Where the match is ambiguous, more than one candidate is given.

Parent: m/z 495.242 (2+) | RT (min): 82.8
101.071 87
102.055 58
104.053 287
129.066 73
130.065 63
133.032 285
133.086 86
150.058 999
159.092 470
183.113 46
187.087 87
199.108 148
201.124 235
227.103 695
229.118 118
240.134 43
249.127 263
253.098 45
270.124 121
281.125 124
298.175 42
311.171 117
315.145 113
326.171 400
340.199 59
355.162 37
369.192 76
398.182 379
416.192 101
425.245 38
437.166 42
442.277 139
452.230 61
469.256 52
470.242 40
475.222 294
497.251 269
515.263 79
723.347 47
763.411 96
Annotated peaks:
y(1): 150.058
y(2): 249.127
y(4): 475.222
b(2): 129.066
b(3): 315.145
b(4): 416.192
b(5): 515.263
b(4)-H2O: 398.182
b(5)-H2O: 497.251
b(7)-H2O: 723.347
a(2): 101.071
TV-H2O internal: 183.113
PE-CO internal: 199.108
TV internal: 201.124
PE internal: 227.103
EV internal: 229.118
TVP internal: 298.175
VPE internal: 326.171
immonium E: 102.055
immonium M: 104.053
immonium W: 159.092
Plausible peptides:
  GAWTVPEVM: almost certain
Modifications: none | Chemical formula: C45H68N10O13S | Monoisotopic mass: 988.4688 Da | Matched intensity: 76% | Backbone bonds with an ion: 6 of 8 | Cleavage: one end was not made by the enzyme

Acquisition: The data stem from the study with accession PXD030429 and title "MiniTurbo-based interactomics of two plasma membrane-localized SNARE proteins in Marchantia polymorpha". Sampled organism(s): Marchantia polymorpha. Enzymatic digestion was performed using trypsin. The peptide ions were fragmented by HCD; the mass spectrometer was Q Exactive.